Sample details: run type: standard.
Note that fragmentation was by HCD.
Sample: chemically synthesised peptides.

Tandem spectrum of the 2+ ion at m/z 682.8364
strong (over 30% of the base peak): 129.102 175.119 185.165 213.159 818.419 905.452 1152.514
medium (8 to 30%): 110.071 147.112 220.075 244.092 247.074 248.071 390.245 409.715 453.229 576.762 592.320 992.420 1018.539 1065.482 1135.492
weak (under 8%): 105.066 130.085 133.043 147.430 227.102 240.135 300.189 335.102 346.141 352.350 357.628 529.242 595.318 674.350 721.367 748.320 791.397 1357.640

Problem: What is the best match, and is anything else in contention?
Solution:
1. VLSC(cam)SPEAMSKR (prob. 0.99)

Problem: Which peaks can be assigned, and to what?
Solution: 175.119 -> y1, 390.245 -> y3, 592.320 -> y5, 721.367 -> y6, 818.419 -> y7, 409.715 -> y7++, 905.452 -> y8, 453.229 -> y8++, 1065.482 -> y9, 1152.514 -> y10, 576.762 -> y10++, 213.159 -> b2, 300.189 -> b3, 1135.492 -> y10-NH3, 529.242 -> b5-H2O, 185.165 -> a2, 220.075 -> SC(cam)-CO internal, 227.102 -> PE internal, 248.071 -> SC(cam) internal, 335.102 -> SC(cam)S internal, 133.043 -> imm. C(cam)

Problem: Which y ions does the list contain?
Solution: y1, y3, y5, y6, y7, y8, y9 and y10.

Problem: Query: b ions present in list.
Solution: b2 and b3.

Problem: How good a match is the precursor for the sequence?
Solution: Since the calculated m/z is 682.8367, the error works out to -0.4 ppm.